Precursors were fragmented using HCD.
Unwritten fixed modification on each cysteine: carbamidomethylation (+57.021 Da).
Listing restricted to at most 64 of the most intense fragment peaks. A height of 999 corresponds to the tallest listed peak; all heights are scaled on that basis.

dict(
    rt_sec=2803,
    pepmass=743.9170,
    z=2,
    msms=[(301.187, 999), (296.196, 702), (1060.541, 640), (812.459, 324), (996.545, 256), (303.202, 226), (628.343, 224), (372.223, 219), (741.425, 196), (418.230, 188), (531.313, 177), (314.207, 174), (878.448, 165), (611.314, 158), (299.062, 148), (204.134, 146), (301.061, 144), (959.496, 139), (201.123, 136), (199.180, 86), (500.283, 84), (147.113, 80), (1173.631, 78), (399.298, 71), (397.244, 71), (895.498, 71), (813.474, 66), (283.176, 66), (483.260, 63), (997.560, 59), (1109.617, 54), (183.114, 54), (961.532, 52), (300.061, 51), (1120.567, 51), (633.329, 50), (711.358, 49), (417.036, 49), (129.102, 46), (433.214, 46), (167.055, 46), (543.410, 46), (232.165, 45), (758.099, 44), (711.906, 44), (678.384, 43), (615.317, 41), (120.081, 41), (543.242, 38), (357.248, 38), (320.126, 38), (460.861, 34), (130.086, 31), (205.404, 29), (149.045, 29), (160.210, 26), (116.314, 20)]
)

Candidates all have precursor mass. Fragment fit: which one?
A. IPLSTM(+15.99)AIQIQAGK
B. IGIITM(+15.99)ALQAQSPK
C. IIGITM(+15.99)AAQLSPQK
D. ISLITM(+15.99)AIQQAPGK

Select D (ISLITM(+15.99)AIQQAPGK). For the b and y ions, the match counts are 2 for A, 1 for B, 2 for C and 13 for D.

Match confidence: 99%
Fragment annotation: y1 at 147.113; y2 at 204.134; y3 at 301.187; y4 at 372.223; y5 at 500.283; y6 at 628.343; y7 at 741.425; y8 at 812.459; y9 at 959.496; y10 at 1060.541; y11 at 1173.631; b2 at 201.123; b3 at 314.207; y1-18 at 129.102; y1-17 at 130.086; y3-18 at 283.176; y5-17 at 483.260; y6-17 at 611.314; y9-64 at 895.498; y10-64 at 996.545; b2-18 at 183.114; b3-18 at 296.196; TM(+15.99)A internal at 320.126; ITM(+15.99)A internal at 433.214